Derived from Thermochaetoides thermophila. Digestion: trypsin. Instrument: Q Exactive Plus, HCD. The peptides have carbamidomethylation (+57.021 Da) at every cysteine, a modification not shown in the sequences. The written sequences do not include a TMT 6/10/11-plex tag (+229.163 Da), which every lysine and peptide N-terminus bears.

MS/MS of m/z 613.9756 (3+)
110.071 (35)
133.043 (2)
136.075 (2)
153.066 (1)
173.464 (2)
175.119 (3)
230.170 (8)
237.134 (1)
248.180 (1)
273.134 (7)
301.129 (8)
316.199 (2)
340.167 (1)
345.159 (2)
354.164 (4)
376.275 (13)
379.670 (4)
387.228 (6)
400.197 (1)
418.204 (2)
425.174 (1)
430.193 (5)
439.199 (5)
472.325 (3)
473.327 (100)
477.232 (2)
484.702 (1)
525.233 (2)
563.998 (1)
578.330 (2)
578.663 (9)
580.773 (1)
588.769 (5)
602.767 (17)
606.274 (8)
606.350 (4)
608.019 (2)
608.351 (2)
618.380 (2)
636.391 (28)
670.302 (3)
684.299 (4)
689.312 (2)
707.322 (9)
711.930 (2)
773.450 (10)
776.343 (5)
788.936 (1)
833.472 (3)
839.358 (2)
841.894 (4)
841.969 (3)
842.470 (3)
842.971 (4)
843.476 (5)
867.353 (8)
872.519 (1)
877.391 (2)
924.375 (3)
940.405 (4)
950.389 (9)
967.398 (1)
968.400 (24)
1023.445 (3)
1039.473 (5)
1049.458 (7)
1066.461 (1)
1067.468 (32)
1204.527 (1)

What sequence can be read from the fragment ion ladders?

The precursor appears at m/z 613.9756 with charge 3+; its neutral mass is 1838.905 Da.

y ions in order from the C-terminus, measured from water plus a proton (19.018):
y1 376.275: +357.257 = K(+229.16)
y2 473.327: +97.052 = P
y3 636.391: +163.064 = Y
y4 773.450: +137.059 = H
y5 872.519: +99.069 = V
Intact peptide (MH+) less the final y ion: 967.39 = an open gap

Series: b; read from: N-terminus; start: a proton (1.007):
b2 477.232: +476.225 = possibly C(+57.02) + S, after taking off the terminal +229.16 (order not shown)
b3 606.274: +129.042 = E
b4 707.322: +101.048 = T
b5 867.353: +160.031 = C(+57.02)
b6 968.400: +101.047 = T
b7 1067.468: +99.068 = V
b8 1204.527: +137.059 = H
Final b -> MH+ less water: 617.37 = an open gap

Result: {476.225}ETCTVHYPK, incomplete where a mass is shown.

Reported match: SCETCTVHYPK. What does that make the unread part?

(+229.16)-SC(+57.02) weighs 476.226, for the gap of 476.225.
Calculated mass 1838.906 Da; observed 1838.905 Da.

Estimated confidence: 0.99
Assigned peaks:
376.275: y1
473.327: y2
636.391: y3
773.450: y4
387.228: y4^2
872.519: y5
477.232: b2
606.274: b3
707.322: b4
867.353: b5
968.400: b6
1067.468: b7
1204.527: b8
602.767: b8^2
684.299: b9^2
618.380: y3-18
689.312: b4-18
950.389: b6-18
1049.458: b7-18
839.358: a5
940.405: a6
1039.473: a7
237.134: internal-VH
273.134: internal-HY-28
301.129: internal-HY
400.197: internal-VHY
110.071: immonium H
133.043: immonium C(cam)
136.075: immonium Y
230.170: cleaved tag